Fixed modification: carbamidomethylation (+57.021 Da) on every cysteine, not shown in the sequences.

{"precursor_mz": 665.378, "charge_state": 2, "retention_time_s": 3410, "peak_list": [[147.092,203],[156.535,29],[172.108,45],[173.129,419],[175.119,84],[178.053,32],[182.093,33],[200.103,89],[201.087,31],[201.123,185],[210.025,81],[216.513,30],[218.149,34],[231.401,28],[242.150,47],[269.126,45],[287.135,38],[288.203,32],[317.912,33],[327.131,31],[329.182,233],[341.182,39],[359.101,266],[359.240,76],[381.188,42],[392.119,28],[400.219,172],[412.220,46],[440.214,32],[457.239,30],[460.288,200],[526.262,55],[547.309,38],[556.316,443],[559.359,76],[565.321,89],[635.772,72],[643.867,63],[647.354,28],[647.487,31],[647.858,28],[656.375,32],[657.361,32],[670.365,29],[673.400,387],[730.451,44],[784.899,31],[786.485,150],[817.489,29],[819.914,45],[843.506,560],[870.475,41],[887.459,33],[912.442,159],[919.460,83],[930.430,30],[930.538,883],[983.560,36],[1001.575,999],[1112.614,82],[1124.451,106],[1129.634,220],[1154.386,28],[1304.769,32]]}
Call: SLQASGINVTAIR
Estimated probability: 99%
Other candidates: -
Monoisotopic mass: 1328.7412 Da | Bonds covered: 11 of 12 | Protein: Small ribosomal subunit protein uS11 (rpsK, Q3ZZP8) | Position in protein: 100-112 | Organism: Dehalococcoides mccartyi
Fragment matches:
ion	m/z
internal QA-CO	172.108
a2+	173.129
y1+	175.119
internal QA	200.103
b2+	201.123
internal LQ	242.150
internal QAS-H2O	269.126
internal QAS	287.135
y2+	288.203
b3+	329.182
y3+	359.240
b4+	400.219
y4+	460.288
b6-H2O+	526.262
y11-H2O++	556.316
y5+	559.359
y11++	565.321
precursor-H2O++	656.375
b7+	657.361
y6+	673.400
y7+	786.485
y8+	843.506
b9+	870.475
y9+	930.538
y10-H2O+	983.560
y10+	1001.575
y11-NH3+	1112.614
y11+	1129.634

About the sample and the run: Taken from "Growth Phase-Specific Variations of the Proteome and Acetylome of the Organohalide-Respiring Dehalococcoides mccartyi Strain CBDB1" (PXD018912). The sample is from Dehalococcoides mccartyi CBDB1. The peptides come from proteins digested with trypsin.